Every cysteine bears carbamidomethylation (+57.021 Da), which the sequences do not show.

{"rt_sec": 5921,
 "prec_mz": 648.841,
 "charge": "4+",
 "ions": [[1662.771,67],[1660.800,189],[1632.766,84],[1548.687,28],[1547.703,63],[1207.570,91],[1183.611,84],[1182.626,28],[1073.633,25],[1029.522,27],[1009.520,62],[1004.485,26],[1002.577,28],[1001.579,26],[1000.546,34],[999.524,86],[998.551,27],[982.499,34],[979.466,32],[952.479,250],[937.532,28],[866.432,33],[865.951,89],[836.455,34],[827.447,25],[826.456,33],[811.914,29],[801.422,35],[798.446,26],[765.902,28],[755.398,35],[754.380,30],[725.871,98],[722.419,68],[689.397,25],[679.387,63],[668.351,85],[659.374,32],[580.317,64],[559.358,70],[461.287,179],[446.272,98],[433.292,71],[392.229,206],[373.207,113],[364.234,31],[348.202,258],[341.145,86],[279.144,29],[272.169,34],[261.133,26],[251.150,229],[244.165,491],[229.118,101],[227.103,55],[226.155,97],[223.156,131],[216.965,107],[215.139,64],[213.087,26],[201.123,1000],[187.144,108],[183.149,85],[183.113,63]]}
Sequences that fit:
1) DIPLHLPENIDLTVRGECYLPK | good
Elemental formula: C116H186N30O35S | Explained intensity: 47% | Backbone bonds with an ion: 6 of 21 | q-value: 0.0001 | Source protein: DNA ligase (ligA, Q8DT49) | Location: 148-169 | Order not fixed by the main ion series: D1-I2, P3-L6, P7-N9, L12-L20, P21-K22
Peak identities: [(244.165, "y2"), (668.351, "y11^2"), (725.871, "y12^2"), (952.479, "y16^2"), (1182.626, "y20^2"), (229.118, "b2"), (689.397, "b6"), (1029.522, "b9"), (226.155, "y2-H2O"), (1004.485, "y8-H2O"), (201.123, "a2"), (341.145, "int. PEN"), (348.202, "int. PLH"), (364.234, "int. LHL"), (461.287, "int. IPLH")]

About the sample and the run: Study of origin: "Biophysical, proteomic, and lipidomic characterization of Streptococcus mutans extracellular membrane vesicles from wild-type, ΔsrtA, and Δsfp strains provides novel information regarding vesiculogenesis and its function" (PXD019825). Sample origin: Streptococcus mutans serotype C. Recorded for this sample: material: cytoplasmic membrane; medium: Terleckyj defined medium; genotype: srtA deletion. Enzyme used for proteolysis: trypsin. MS/MS acquired on Q Exactive HF.